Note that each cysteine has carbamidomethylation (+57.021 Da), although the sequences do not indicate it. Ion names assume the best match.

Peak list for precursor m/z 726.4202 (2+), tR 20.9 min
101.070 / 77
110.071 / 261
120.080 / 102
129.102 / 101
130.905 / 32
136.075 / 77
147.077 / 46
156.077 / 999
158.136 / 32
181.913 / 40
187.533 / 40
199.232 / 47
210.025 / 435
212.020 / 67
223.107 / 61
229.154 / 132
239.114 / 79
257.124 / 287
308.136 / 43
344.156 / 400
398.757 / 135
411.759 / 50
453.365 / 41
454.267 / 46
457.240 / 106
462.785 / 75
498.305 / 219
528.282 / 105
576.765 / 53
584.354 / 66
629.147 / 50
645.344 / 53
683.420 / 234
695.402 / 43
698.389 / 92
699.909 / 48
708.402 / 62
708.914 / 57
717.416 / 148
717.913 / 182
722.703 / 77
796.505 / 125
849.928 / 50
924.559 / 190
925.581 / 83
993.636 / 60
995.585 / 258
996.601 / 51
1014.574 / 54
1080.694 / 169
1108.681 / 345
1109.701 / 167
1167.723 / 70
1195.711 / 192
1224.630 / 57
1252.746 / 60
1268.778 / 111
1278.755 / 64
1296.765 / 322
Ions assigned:
156.077,y1
257.124,y2
344.156,y3
457.240,y4
528.282,y5
584.354,b5
683.420,b6
796.505,b7
398.757,b7^2
924.559,b8
462.785,b8^2
995.585,b9
498.305,b9^2
1108.681,b10
1195.711,b11
1296.765,b12
239.114,y2-H2O
454.267,b8-NH3^2
1278.755,b12-H2O
1080.694,a10
1167.723,a11
717.416,precursor-H2O^2
717.913,precursor-NH3^2
101.070,imm. Q
110.071,imm. H
Best candidate: RVSQLVLQAISTH
How sure: 99%
Modified residues: none; Molecular formula: C63H110N20O19; Theoretical neutral mass: 1450.8256 Da; Intensity explained: 67%; Cleavages seen: 8 of 12; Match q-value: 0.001; Protein match: Testis-specific H1 histone (H1-7, Q75WM6); Neutral mass: 1450.826 Da; Specificity: one end was not made by the enzyme

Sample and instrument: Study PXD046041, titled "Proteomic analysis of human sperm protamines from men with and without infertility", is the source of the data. Sample origin: Homo sapiens. Experimental condition: material: sperm; extract: acid-extracted protamines, gel bands of protamine 1 and 2. Protein cleavage by chymotrypsin. The spectra were recorded on Orbitrap Fusion Lumos.